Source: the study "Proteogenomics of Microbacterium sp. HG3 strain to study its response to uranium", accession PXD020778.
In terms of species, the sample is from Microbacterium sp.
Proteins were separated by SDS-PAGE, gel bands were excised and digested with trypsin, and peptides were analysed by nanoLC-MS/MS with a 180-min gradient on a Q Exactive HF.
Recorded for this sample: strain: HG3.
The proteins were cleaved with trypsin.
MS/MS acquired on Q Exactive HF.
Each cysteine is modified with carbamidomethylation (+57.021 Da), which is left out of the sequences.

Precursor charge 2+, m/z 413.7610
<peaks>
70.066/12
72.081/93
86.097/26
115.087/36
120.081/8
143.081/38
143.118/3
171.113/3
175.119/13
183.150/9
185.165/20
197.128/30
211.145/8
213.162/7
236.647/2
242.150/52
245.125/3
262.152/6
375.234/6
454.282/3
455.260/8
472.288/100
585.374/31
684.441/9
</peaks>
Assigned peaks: 472.288 -> y4, 72.081 -> Imm-V, 242.150 -> b3, 143.081 -> b2, 115.087 -> a2, 585.374 -> y5, 86.097 -> Imm-L/I, 175.119 -> y1, 70.066 -> Imm-P, 684.441 -> y6, 183.150 -> LP-CO internal, 211.145 -> LP internal, 455.260 -> y4-NH3, 375.234 -> y3, 262.152 -> y2, 171.113 -> AV internal, 454.282 -> y4-H2O, 245.125 -> y2-NH3, 143.118 -> AV-CO internal, 236.647 -> y4^2
Top candidate: AAVLPLSR
ID confidence: 0.99
PTMs: none; Monoisotopic mass: 825.5072 Da; Mass error: +0.3 ppm; Intensity explained: 88%; Observed mass: 825.507 Da; Residues whose order the peaks leave open: none